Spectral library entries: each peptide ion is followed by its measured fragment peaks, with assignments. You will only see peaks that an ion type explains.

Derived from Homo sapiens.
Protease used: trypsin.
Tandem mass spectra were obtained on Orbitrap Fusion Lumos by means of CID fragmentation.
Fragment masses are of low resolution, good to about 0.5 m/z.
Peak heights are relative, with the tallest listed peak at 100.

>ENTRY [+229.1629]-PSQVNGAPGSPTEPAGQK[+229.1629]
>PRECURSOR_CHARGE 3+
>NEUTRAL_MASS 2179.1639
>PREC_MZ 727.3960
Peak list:
649.47 | 100 "y11++"
883.55 | 95 "b7"
528.83 | 31 "y8++"
1124.67 | 22 "b10"
1056.65 | 19 "y8"
640.56 | 19 "y11-H2O++"
561.39 | 13 "y3"
365.27 | 11 "y5++"
884.60 | 10 "b7 iso1"
376.33 | 8 "y1"
1451.77 | 8 "b13"
563.05 | 7 "b10++"
717.42 | 7 "b13-H2O++"
572.37 | 6 "y9++"
632.49 | 5 "y4"
442.34 | 5 "b7++"
1297.80 | 5 "y11"
504.43 | 4 "y2"
704.49 | 4 "y13-H2O++"
554.01 | 3 "b10-H2O++"
866.52 | 3 "b7-NH3"
1125.57 | 3 "b10 iso1"
1037.59 | 3 "b9"
812.47 | 3 "b6"
755.51 | 3 "b5"
Match probability: 0.99

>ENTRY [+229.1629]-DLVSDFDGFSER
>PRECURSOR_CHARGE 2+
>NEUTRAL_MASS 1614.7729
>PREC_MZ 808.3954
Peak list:
595.34 | 100 "y5"
1021.59 | 97 "b7"
759.49 | 63 "b5"
857.44 | 51 "y7"
799.49 | 21 "prec-H2O++"
557.42 | 19 "b3"
1059.49 | 19 "y9"
345.25 | 19 "b1"
1271.70 | 17 "y11"
458.30 | 13 "b2"
1158.51 | 12 "y10"
1441.73 | 9 "b11"
1078.62 | 8 "b8"
644.45 | 7 "b4"
1225.60 | 7 "b9"
578.42 | 5 "y5-NH3"
430.37 | 5 "a2"
906.65 | 5 "b6"
Match probability: 0.99

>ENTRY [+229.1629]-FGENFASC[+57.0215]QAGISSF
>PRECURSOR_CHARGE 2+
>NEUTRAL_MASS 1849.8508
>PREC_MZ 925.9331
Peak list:
895.55 | 100 "b6"
1511.74 | 86 "b12"
1341.65 | 57 "b10"
1270.65 | 39 "b9"
982.58 | 39 "b7"
1398.67 | 36 "b11"
956.49 | 32 "y9"
824.50 | 28 "b5"
1142.54 | 27 "b8"
869.45 | 22 "y8"
917.02 | 20 "prec-H2O++"
406.22 | 18 "a2"
581.33 | 16 "y6"
677.37 | 16 "b4"
1027.52 | 15 "y10"
510.28 | 15 "y5"
825.44 | 13 "b5 iso1"
340.20 | 13 "y3"
709.45 | 10 "y7"
Match probability: 0.99